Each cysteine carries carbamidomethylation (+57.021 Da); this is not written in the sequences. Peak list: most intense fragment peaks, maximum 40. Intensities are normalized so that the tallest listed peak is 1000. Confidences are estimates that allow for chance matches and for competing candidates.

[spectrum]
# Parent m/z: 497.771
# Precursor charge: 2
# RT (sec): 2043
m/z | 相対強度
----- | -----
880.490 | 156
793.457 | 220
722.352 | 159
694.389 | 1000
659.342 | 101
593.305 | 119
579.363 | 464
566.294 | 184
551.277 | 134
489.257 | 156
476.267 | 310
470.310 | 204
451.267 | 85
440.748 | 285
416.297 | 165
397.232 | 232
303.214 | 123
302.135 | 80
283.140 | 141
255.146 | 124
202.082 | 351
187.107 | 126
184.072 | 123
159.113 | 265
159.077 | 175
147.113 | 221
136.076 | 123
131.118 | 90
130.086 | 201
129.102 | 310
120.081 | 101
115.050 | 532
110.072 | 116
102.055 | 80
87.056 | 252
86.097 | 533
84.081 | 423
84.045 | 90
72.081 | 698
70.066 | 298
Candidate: (+43.01)-ASVDYIRK
ID confidence: firm
Mods: carbamylation on the N-terminus
Molecular formula: C43H71N13O14
Monoisotopic mass: 993.5243 Da
Explained intensity: 75%
Observed mass: 993.527 Da
Order not fixed by the main ion series: none
Peak labels: 694.39 (y5), 72.08 (imm. V), 86.10 (imm. L/I), 115.05 (b1), 579.36 (y4), 84.08 (imm. K-NH3), 202.08 (b2), 129.10 (y1-H2O), 440.75 (y7²⁺), 159.11 (int SV-CO), 87.06 (a1), 397.23 (y6²⁺), 147.11 (y1), 793.46 (y6), 130.09 (y1-NH3), 416.30 (y3), 880.49 (y7), 489.26 (parent-NH3²⁺), 283.14 (b3-H2O), 187.11 (int SV), 136.08 (imm. Y), 184.07 (b2-H2O), 303.21 (y2), 302.14 (int SVD)

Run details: Sampled organism(s): Homo sapiens. Sample details: strain: U2OS; treatment: untreated; time: 0 h; extract: His10-SUMO-2 conjugate purification (denaturing). For digestion, trypsin was used. Fragment ions were generated by HCD.